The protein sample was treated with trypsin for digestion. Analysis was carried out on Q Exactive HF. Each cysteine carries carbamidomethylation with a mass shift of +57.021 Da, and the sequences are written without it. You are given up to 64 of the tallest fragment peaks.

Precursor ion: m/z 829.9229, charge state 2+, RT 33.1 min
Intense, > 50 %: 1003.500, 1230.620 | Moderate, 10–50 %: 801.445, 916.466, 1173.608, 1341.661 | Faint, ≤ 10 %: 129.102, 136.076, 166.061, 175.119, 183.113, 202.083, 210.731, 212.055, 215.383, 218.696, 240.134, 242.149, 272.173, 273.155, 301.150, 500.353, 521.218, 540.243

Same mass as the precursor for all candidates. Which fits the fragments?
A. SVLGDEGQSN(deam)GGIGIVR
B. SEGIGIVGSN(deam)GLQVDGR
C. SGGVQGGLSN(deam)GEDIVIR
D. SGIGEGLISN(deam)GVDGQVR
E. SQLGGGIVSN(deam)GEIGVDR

C = SGGVQGGLSN(deam)GEDIVIR.

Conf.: almost certain
Labelled peaks:
- y1, 175.119
- y4, 500.353
- y7, 801.445
- y8, 916.466
- y9, 1003.500
- y11, 1173.608
- y12, 1230.620
- b3, 202.083
- b4, 301.150
- y13-NH3, 1341.661
- a4, 273.155